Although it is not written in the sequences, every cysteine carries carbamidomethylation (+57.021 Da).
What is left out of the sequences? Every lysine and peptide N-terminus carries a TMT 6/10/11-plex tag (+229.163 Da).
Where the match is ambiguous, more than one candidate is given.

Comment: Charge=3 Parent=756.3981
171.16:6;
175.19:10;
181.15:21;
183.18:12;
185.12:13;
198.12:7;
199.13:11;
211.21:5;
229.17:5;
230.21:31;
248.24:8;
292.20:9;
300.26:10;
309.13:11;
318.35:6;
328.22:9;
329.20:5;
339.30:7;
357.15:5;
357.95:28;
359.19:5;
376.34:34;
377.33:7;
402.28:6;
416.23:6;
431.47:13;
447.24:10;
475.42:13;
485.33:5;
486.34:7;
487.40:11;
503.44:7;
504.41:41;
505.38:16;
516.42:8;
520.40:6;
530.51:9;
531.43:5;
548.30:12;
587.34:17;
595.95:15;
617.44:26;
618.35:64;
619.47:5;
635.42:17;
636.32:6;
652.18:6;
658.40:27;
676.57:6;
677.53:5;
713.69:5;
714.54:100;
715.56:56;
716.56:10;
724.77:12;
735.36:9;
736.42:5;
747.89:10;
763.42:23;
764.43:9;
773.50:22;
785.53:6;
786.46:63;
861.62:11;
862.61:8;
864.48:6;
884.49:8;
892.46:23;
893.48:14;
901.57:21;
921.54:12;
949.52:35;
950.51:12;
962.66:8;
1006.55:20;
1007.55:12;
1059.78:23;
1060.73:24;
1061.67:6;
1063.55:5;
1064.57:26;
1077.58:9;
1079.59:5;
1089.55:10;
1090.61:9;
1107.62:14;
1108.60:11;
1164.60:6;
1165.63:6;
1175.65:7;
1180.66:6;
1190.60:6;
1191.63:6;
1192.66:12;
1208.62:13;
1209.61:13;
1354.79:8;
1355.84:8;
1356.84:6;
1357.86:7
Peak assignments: 376.34 y1; 504.41 y2; 617.44 y3; 714.54 y4; 357.95 y4²⁺; 861.62 y5; 431.47 y5²⁺; 962.66 y6; 1059.78 y7; 530.51 y7²⁺; 447.24 b2; 548.30 b3; 635.42 b4; 763.42 b5; 892.46 b6; 949.52 b7; 1006.55 b8; 1107.62 b9; 1208.62 b10; 486.34 y2-H2O; 487.40 y2-NH3; 1357.86 y11-H2O; 1089.55 b9-H2O; 1190.60 b10-H2O; 595.95 b10-H2O²⁺; 520.40 a3; 864.48 a6; 921.54 a7; 377.33 y1 isotope; 505.38 y2 isotope; 636.32 b4 isotope; 715.56 y4 isotope; 764.43 b5 isotope; 893.48 b6 isotope; 950.51 b7 isotope; 1007.55 b8 isotope; 1108.60 b9 isotope
Peptide call: GCTSQEGGTTPTFPIQK
Match probability: 99%
Modifications: only the fixed ones | Monoisotopic mass: 2266.1669 Da | Error: +2.4 ppm | Intensity explained: 49% | Bond coverage: 15 of 16 | Neutral mass: 2266.172 Da

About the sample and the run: Sampled organism(s): Homo sapiens. Digestion of the proteins employed trypsin. Fragmentation: HCD; instrument: Orbitrap Fusion. Fragment m/z values are accurate only to about 0.5.